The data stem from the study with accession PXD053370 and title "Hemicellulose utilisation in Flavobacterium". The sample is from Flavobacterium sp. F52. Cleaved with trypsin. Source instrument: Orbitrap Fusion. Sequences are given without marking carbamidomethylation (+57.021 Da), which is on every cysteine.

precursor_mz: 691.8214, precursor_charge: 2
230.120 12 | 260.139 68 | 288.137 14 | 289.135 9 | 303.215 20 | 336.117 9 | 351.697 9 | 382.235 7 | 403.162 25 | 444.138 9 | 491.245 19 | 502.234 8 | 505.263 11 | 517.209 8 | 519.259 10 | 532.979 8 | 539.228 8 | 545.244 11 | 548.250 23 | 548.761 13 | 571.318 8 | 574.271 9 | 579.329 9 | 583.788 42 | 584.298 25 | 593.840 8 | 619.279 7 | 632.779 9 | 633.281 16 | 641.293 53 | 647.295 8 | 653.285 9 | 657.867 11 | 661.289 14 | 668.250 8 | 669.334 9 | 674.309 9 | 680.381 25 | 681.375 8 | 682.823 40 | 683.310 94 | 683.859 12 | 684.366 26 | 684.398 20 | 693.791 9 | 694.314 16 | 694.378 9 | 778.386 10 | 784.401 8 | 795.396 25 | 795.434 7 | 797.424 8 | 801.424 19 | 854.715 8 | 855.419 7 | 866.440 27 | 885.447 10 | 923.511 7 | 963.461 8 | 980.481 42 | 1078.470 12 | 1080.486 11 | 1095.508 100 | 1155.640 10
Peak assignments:
| m/z | ion |
|---|---|
| 303.215 | y2 |
| 579.329 | y4 |
| 680.381 | y5 |
| 795.396 | y6 |
| 866.440 | y7 |
| 980.481 | y8 |
| 1095.508 | y9 |
| 548.250 | y9^2 |
| 641.293 | y10^2 |
| 288.137 | b2 |
| 403.162 | b3 |
| 517.209 | b4 |
| 778.386 | y6-17 |
| 963.461 | y8-17 |
| 1078.470 | y9-17 |
| 632.779 | y10-17^2 |
| 260.139 | a2 |
| 682.823 | prec-18^2 |
| 683.310 | prec-17^2 |
Proposed sequence: TWDNADTFEKR
Estimated confidence: 99%
Elemental formula: C60H87N17O21
Mass error: +1.4 ppm
Matched intensity: 54%
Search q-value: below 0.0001
Observed mass: 1381.628 Da
Residues the ladder does not order: F8-E9, K10-R11